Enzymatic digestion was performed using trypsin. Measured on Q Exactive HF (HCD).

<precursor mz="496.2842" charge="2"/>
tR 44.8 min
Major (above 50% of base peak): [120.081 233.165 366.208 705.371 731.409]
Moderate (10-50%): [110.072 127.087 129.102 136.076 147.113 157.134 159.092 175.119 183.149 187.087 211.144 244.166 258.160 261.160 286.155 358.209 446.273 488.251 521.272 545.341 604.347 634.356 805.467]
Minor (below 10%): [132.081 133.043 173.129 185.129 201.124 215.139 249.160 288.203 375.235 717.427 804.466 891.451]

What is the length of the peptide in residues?
Length: 8 residues.

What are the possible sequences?
FLPIYNPK
Confidence in the match: 99%

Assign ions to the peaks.
120.08	immonium F
366.21	y6++
233.17	a2
731.41	y6
521.27	y4
183.15	internal LP-CO
634.36	b5
244.17	y2
136.08	immonium Y
488.25	internal PIYN
129.10	y1-H2O
211.14	internal LP
358.21	b3
147.11	y1
261.16	b2
Looks chimeric with: VWC[+57.0215]VASLR/2 at m/z 495.76, with y1 175.12, b2 286.16, y2 288.20, y3 375.24, y4 446.27, y5 545.34, y6 705.37, y7 891.45